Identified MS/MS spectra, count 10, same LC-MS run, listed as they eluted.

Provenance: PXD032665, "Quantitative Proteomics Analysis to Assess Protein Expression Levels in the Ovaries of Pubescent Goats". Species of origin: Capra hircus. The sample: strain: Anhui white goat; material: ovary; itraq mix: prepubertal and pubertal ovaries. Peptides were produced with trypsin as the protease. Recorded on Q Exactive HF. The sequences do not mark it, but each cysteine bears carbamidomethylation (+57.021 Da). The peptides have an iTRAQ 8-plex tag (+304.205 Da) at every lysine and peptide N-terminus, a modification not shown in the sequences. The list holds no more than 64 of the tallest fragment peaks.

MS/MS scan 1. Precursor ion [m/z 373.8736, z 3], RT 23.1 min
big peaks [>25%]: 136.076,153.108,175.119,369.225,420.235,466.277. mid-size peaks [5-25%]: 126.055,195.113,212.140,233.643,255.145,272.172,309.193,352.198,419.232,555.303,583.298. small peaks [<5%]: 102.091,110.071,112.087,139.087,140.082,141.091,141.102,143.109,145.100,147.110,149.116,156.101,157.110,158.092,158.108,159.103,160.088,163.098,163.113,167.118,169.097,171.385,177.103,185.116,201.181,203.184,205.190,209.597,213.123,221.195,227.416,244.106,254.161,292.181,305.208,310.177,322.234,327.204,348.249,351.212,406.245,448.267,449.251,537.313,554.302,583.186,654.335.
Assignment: DYAPPPR, probability 99%
Mass error: -3.3 ppm
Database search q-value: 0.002
Annotation: b1 at 420.235 | imm. Y at 136.076 | y4 at 466.277 | y3 at 369.225 | y1 at 175.119 | b2 at 583.298 | y2 at 272.172 | a2 at 555.303 | y3-17 at 352.198 | y4^2+ at 233.643 | y2-17 at 255.145 | PP internal at 195.113 | y4-17 at 449.251 | y3-18 at 351.212 | y5 at 537.313 | y3^2+ at 185.116 | imm. R-17 at 112.087 | AP-28 internal at 141.102 | y1-17 at 158.092 | PP-28 internal at 167.118 | y4-18 at 448.267 | y2-18 at 254.161 | b3 at 654.335 | AP internal at 169.097 | y1-18 at 157.110

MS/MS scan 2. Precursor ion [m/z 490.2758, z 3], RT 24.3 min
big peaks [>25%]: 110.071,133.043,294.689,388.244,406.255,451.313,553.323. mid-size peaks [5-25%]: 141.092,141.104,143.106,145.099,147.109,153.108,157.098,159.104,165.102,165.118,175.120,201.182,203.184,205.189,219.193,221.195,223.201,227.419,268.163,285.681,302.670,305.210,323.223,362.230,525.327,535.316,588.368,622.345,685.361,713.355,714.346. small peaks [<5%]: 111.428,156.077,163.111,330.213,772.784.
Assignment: TFCPAHK, probability 98%
Mass error: -4.2 ppm
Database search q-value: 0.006
Protein match: Fatty acid synthase (FASN, A0A452F4U3)
Annotation: imm. H at 110.071 | imm. C(cam) at 133.043 | y1 at 451.313 | b2 at 553.323 | y2^2+ at 294.689 | b1 at 406.255 | b3 at 713.355 | whole tag at 305.210 | y2 at 588.368 | a3 at 685.361 | b2-18 at 535.316 | a2 at 525.327

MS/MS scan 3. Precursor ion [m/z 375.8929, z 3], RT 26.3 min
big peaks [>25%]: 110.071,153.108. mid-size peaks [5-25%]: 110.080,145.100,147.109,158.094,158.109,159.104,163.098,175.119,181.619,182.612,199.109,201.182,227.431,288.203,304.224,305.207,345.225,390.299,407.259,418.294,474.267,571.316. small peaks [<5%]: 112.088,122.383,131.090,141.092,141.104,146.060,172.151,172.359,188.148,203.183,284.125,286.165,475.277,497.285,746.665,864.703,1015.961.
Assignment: LHPEGLR, probability 99%
Mass error: -3.6 ppm
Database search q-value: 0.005
Annotation: imm. H at 110.071 | b1 at 418.294 | y5 at 571.316 | y1 at 175.119 | y4 at 474.267 | y3 at 345.225 | y1-17 at 158.094 | a1 at 390.299 | y2 at 288.203 | PEG internal at 284.125 | imm. R-17 at 112.088 | y5^2+ at 286.165

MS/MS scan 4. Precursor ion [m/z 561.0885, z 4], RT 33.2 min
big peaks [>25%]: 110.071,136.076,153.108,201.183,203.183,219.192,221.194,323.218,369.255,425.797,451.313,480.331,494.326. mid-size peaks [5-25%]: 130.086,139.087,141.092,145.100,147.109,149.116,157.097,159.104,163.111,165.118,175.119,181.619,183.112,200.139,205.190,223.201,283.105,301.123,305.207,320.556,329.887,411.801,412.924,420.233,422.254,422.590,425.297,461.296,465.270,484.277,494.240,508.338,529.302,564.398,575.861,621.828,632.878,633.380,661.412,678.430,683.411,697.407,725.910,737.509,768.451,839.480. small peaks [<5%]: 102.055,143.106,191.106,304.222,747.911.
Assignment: KLHYNEGLNIK, probability 99%
Mass error: -7.1 ppm
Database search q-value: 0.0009
Protein match: Protein phosphatase 1 regulatory inhibitor subunit 2 (PPP1R2, A0A452DU41)
Annotation: imm. H at 110.071 | y1 at 451.313 | b2^2+ at 425.797 | b1^2+ at 369.255 | b3^2+ at 494.326 | imm. Y at 136.076 | b7^3+ at 484.277 | b7^2+ at 725.910 | b3^3+ at 329.887 | b5^2+ isotope at 633.380 | b5^2+ at 632.878 | b5^3+ isotope at 422.590 | b1 at 737.509 | b5^3+ at 422.254 | y2 at 564.398 | b4^2+ at 575.861 | b6^2+ at 697.407 | y3-17 at 661.412 | y3 at 678.430 | b6^3+ at 465.270 | b9^2+ at 839.480 | imm. E at 102.055

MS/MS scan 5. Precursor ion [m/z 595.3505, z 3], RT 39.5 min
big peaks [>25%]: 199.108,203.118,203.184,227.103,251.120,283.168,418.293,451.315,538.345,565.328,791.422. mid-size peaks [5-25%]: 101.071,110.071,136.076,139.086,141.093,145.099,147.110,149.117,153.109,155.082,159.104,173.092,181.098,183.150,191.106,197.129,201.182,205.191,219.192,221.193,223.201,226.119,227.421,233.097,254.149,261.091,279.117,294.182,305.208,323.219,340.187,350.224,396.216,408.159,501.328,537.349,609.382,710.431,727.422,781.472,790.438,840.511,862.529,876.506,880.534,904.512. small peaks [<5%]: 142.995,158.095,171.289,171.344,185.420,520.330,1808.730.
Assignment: LM[+15.9949]PEIVATASK, probability 99%
Mass error: -4.4 ppm
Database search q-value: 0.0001
Annotation: b2 at 565.328 | b1 at 418.293 | y2 at 538.345 | b4 at 791.422 | y1 at 451.315 | b5 at 904.512 | b2-64 at 501.328 | y3 at 609.382 | b4-64 at 727.422 | y4 at 710.431 | PEI internal at 340.187 | whole tag at 305.208 | y5 at 781.472 | y6 at 880.534 | b5-64 at 840.511 | y6-18 at 862.529 | a5 at 876.506

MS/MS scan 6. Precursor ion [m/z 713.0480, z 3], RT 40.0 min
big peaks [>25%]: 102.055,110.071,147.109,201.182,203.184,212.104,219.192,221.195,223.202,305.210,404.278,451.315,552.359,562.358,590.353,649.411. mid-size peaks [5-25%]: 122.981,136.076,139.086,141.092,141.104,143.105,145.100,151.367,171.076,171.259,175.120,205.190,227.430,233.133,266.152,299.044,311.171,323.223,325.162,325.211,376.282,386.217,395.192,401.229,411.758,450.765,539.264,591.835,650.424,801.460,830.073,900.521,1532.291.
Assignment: VWPNVEADGSEPTK, probability 99%
Mass error: -4.2 ppm
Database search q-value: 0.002
Annotation: y1 at 451.315 | b1 at 404.278 | b2 at 590.353 | y3 at 649.411 | whole tag at 305.210 | y2 at 552.359 | a2 at 562.358 | imm. E at 102.055 | b4 at 801.460 | y3^2+ at 325.211 | PNV internal at 311.171 | b5 at 900.521 | a1 at 376.282

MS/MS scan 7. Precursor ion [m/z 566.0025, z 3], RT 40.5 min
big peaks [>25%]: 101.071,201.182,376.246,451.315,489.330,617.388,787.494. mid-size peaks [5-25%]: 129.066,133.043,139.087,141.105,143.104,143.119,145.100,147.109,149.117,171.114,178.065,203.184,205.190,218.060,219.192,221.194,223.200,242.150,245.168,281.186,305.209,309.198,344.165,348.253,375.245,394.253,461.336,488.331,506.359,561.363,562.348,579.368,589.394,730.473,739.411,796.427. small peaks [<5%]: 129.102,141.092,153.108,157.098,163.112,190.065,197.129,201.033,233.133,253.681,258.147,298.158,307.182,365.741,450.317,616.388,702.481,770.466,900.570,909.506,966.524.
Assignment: ALQLGLGCQK, probability 99%
Mass error: -6.3 ppm
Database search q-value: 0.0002
Annotation: b1 at 376.246 | b3 at 617.388 | b2 at 489.330 | y1 at 451.315 | b5 at 787.494 | imm. Q at 101.071 | y2-17 at 562.348 | y4 at 796.427 | imm. C(cam) at 133.043 | whole tag at 305.209 | y2 at 579.368 | a3 at 589.394 | b4 at 730.473 | LG internal at 171.114 | LG-28 internal at 143.119 | a2 at 461.336 | LQ internal at 242.150 | y3 at 739.411 | y2-18 at 561.363 | a1 at 348.253 | a4 at 702.481 | b5-17 at 770.466 | y5 at 909.506 | y6 at 966.524 | b6 at 900.570

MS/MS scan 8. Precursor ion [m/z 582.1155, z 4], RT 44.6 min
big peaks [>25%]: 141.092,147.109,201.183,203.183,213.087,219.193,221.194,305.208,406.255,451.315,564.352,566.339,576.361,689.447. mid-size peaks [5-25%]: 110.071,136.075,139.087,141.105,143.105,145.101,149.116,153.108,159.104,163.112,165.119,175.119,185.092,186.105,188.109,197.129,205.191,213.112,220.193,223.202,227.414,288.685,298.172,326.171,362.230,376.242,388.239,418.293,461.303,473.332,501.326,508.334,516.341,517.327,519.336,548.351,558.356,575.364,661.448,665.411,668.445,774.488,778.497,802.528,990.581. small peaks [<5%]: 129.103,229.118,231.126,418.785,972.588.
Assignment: TIGILTKPDLVDK, probability 99%
Mass error: -5.1 ppm
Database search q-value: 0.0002
Annotation: b3 at 576.361 | y1 at 451.315 | b4 at 689.447 | y2 at 566.339 | b1 at 406.255 | PDL internal at 326.171 | y6 at 990.581 | b2 at 519.336 | y3 at 665.411 | a4 at 661.448 | b5 at 802.528 | b7^2+ at 668.445 | y4 at 778.497 | b3-18 at 558.356 | b9^2+ at 774.488 | b2-18 at 501.326

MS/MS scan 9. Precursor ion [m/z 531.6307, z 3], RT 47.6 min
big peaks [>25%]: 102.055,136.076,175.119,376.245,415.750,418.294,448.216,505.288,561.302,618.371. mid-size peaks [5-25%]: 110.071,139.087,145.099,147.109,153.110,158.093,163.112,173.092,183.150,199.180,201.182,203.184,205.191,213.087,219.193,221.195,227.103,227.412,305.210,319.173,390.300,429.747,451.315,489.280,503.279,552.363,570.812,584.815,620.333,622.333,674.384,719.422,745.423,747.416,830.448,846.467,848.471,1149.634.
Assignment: AELETALLEGSR, probability 99%
Mass error: -1.3 ppm
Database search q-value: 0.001
Annotation: b2 at 505.288 | b3 at 618.371 | b1 at 376.245 | y1 at 175.119 | imm. E at 102.055 | y5 at 561.302 | y4 at 448.216 | y3 at 319.173 | y6 at 674.384 | b4 at 747.416 | b5-18 at 830.448 | y8 at 846.467 | y1-17 at 158.093 | y7 at 745.423 | b5 at 848.471 | a4 at 719.422

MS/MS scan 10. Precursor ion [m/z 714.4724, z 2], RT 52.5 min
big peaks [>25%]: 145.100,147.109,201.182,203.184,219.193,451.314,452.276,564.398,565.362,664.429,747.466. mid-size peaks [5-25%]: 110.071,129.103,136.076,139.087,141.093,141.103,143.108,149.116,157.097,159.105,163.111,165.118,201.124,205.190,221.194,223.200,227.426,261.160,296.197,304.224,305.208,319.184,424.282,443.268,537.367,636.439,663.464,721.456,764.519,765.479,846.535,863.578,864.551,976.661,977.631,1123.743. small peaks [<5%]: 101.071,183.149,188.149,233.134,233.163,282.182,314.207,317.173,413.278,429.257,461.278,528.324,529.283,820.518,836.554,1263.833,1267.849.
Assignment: FLVTVIK, probability 99%
Mass error: -4.9 ppm
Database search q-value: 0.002
Annotation: b1 at 452.276 | y1 at 451.314 | b2 at 565.362 | b3 at 664.429 | b4-18 at 747.466 | y2 at 564.398 | a1 at 424.282 | whole tag at 305.208 | b4 at 765.479 | a2 at 537.367 | b5-18 at 846.535 | y4 at 764.519 | b5 at 864.551 | y5 at 863.578 | y3 at 663.464 | b6 at 977.631 | LVT-18 internal at 296.197 | y6 at 976.661 | a3 at 636.439 | VT internal at 201.124 | LVT internal at 314.207 | a5 at 836.554